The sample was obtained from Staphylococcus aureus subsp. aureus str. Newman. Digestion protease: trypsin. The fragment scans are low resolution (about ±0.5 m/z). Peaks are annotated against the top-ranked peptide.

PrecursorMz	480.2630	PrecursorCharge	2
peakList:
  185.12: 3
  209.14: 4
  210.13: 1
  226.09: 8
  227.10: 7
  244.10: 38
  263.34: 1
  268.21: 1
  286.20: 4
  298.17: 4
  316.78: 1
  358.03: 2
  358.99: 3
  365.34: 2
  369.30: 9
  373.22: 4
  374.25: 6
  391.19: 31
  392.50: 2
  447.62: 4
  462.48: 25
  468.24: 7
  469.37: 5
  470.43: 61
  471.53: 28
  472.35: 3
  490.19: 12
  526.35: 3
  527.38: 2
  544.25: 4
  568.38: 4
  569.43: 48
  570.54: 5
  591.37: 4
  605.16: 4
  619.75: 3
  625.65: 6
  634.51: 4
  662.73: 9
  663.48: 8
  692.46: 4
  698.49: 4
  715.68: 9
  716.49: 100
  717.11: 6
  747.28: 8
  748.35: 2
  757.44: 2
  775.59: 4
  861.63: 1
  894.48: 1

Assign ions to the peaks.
{"y1 +R[+10.0083]": 185.12, "y2 +L": 298.17, "y3 +A": 369.30, "y4 +T": 470.43, "y5 +V": 569.43, "y6 +F": 716.49, "b2 +DQ": 244.10, "b3 +F": 391.19, "b4 +V": 490.19, "b5 +T": 591.37, "b7 +AL": 775.59, "y6-H2O": 698.49, "b2-H2O": 226.09, "b3-H2O": 373.22, "b3-NH3": 374.25, "b7-H2O": 757.44, "y5 13C": 570.54}

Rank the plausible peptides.
1. DQFVTALR[+10.0083] 0.99

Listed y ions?
y1, y2, y3, y4, y5 and y6.

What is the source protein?
D-isomer specific 2-hydroxyacid dehydrogenase (NWMN_0801, A0A0H3KBQ5), residues 37 to 44.

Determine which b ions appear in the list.
b2, b3, b4, b5 and b7.

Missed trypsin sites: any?
Count: 0.